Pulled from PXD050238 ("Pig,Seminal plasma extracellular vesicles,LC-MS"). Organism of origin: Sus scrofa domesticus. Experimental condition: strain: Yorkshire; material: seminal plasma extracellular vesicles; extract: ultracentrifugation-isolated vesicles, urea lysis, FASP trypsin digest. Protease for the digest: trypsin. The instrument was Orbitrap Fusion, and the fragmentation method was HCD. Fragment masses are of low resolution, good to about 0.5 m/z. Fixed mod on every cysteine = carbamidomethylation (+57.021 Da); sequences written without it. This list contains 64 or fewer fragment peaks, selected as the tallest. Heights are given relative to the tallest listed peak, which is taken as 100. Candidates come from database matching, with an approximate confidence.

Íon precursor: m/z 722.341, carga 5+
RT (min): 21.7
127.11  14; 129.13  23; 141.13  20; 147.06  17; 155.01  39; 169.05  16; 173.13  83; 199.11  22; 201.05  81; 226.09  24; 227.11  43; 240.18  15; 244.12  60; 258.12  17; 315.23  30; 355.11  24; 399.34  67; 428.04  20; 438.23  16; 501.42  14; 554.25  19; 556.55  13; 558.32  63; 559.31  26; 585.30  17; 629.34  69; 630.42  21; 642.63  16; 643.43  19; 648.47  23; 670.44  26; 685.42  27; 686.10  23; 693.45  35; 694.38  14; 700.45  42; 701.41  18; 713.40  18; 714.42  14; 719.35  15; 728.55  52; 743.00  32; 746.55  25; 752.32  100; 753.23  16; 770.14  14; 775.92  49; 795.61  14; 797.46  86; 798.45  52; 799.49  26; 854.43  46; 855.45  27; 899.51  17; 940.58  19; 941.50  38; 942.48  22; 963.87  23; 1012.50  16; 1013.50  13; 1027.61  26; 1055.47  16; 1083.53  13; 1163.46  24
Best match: AEPEQTEGAEGKQETPKDAEQEAAAASGPAAGGEAPK
Probability correct: 99%
Elemental formula: C148H235N43O62
Calculated monoisotopic mass: 3606.6558 Da
Intensity explained: 58%
Cleavages seen: 15 of 36
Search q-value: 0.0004
From protein: Brain abundant membrane attached signal protein 1 (BASP1, A0A8D0PSH7)
Protein positions: 89-125
Fragment matches: 129.13 -> y(1)-H2O; 147.06 -> y(1); 173.13 -> a(2); 201.05 -> b(2); 244.12 -> y(2); 315.23 -> y(3); 399.34 -> y(9)²⁺; 501.42 -> y(5); 558.32 -> y(6); 559.31 -> y(6)+i; 629.34 -> y(7); 630.42 -> y(7)+i; 642.63 -> y(21)³⁺ or b(18)³⁺; 700.45 -> y(8); 701.41 -> y(8)+i; 743.00 -> b(14)²⁺; 752.32 -> b(21)³⁺; 797.46 -> y(9); 798.45 -> y(9)+i; 854.43 -> y(10); 855.45 -> y(10)+i; 899.51 -> y(20)²⁺ or y(28)³⁺; 941.50 -> y(11); 942.48 -> y(11)+i; 963.87 -> y(21)²⁺ or b(18)²⁺; 1012.50 -> y(12); 1013.50 -> y(12)+i; 1083.53 -> y(13)